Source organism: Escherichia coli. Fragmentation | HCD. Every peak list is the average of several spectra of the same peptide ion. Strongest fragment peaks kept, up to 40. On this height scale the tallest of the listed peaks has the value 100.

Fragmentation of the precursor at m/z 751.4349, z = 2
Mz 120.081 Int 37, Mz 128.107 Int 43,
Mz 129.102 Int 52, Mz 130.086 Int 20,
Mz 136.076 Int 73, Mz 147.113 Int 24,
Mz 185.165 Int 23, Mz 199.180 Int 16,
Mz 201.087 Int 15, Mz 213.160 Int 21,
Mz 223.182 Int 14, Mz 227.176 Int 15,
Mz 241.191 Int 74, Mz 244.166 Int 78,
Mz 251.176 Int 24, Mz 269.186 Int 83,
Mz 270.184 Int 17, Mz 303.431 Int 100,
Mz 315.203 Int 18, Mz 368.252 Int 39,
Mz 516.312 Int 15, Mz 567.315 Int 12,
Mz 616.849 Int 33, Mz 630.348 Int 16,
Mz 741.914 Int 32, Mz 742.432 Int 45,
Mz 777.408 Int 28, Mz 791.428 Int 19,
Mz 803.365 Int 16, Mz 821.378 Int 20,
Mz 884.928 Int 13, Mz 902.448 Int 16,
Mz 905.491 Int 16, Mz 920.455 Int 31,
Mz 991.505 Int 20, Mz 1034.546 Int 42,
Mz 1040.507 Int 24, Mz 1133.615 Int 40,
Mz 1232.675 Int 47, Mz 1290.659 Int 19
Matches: {"(carb)-LIVVEKFSVEAPK": "secure, 99%"}
Monoisotopic mass: 1500.8552 Da
Share of listed intensity explained: 45%
Backbone bonds with an ion: 9 of 12
Residues the ladder does not order: L1-I2, S8-E10
Peak assignments:
m/z 120.081: F immonium
m/z 129.102: a1
m/z 130.086: y1-NH3
m/z 147.113: y1
m/z 185.165: internal IV-CO
m/z 201.087: internal EA
m/z 213.160: internal IV
m/z 244.166: y2
m/z 270.184: b2
m/z 315.203: y3
m/z 567.315: y10++
m/z 616.849: y11++
m/z 630.348: y6
m/z 742.432: p-H2O++
m/z 777.408: y7
m/z 905.491: y8
m/z 1034.546: y9
m/z 1133.615: y10
m/z 1232.675: y11